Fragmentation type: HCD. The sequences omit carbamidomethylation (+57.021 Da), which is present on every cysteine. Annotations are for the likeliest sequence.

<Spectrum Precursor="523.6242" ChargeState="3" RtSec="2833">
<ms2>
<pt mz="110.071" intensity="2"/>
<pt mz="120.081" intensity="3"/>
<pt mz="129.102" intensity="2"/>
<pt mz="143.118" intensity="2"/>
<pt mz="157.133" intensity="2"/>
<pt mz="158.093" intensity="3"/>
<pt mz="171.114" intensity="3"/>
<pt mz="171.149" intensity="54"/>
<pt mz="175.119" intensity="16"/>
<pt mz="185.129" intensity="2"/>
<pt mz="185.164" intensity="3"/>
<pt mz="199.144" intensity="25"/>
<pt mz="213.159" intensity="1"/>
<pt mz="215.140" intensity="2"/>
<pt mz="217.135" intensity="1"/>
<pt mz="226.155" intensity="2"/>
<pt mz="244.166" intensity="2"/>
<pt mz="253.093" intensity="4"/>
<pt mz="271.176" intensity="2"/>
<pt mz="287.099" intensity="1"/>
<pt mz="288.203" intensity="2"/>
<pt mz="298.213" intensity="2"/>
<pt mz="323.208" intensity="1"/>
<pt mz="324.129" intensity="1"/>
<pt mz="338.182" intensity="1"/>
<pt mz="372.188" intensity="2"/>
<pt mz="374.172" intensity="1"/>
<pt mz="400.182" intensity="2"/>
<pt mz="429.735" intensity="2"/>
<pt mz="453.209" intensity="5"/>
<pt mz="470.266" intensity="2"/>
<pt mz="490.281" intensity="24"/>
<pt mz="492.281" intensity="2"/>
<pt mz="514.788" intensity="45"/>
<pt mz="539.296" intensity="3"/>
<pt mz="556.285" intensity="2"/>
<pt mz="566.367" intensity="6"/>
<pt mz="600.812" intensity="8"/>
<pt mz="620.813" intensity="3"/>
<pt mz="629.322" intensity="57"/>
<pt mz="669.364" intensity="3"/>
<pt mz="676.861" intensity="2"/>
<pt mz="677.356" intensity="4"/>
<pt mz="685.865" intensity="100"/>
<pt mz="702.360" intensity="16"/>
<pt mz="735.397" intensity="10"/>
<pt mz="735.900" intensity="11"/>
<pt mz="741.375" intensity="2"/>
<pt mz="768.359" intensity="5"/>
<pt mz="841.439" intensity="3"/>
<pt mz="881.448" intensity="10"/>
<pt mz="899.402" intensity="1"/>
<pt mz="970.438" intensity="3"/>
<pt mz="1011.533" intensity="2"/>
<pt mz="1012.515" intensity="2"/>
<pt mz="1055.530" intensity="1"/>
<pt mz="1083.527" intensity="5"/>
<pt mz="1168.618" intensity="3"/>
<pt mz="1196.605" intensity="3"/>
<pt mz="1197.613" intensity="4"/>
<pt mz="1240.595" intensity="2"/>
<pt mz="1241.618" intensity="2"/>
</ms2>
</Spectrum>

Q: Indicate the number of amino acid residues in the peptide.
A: The peptide has 15 residues.

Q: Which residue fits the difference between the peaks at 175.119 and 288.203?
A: Between the peaks lies a gap of 113.084, matching leucine or isoleucine (L/I), for which the residue mass is 113.084.

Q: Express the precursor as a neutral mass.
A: 1567.851 Da, where the mass equals 3 times (m/z − 1.00728).

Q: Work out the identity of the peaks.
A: 685.865 -> y13++ | 629.322 -> y12++ | 171.149 -> a2+ | 514.788 -> y9++ | 199.144 -> b2+ | 490.281 -> y4+ | 702.360 -> y6+ | 175.119 -> y1+ | 735.900 -> y14++ iso1 | 735.397 -> y14++ | 600.812 -> y11++ | 677.356 -> y13-NH3++ | 620.813 -> y12-NH3++ | 185.164 -> internal VI-CO | 158.093 -> y1-NH3+ | 171.114 -> internal IG | 841.439 -> y7-NH3+ | 185.129 -> internal AL | 271.176 -> y2-NH3+ | 676.861 -> y13-H2O++ | 143.118 -> internal IG-CO | 1011.533 -> y9-NH3+ | 157.133 -> internal AL-CO | 429.735 -> y7++ | 288.203 -> y2+ | 287.099 -> internal GGDG | 213.159 -> internal VI

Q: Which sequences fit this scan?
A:
1) VVIGGDGLRPDMALR (firm)

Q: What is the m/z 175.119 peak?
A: The identity of the m/z 175.119 peak is y1+: the last residue (R), charge 1+.